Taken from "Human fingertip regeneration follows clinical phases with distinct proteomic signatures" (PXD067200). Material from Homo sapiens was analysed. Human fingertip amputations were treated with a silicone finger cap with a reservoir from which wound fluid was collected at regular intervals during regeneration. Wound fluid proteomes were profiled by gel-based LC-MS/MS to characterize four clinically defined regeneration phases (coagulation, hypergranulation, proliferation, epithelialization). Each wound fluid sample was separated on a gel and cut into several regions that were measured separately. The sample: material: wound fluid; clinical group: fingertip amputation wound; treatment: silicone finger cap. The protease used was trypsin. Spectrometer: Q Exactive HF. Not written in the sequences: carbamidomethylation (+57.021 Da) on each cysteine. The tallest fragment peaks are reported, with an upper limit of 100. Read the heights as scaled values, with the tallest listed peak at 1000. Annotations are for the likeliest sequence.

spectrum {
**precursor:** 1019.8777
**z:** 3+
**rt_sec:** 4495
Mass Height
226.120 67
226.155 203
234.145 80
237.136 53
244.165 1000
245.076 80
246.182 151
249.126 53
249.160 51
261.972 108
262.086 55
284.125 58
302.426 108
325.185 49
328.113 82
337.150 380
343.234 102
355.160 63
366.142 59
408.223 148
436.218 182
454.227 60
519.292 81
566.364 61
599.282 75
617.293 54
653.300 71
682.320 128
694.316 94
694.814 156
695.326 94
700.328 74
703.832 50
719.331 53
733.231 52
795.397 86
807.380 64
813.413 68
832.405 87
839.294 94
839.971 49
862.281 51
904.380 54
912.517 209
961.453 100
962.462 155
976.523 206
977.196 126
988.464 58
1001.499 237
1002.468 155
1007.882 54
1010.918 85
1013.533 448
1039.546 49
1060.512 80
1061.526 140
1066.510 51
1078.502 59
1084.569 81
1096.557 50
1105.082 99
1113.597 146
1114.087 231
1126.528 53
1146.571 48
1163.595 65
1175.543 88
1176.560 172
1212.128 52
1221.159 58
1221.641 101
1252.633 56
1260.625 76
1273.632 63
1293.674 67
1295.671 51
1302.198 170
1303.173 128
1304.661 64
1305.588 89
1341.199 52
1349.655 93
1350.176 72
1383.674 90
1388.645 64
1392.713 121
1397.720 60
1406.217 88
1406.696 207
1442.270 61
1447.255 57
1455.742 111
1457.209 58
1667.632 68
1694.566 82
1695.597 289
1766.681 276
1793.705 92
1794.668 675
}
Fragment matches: nothing assigned
Leading candidate: unidentified
Precursor neutral mass: 3056.611 Da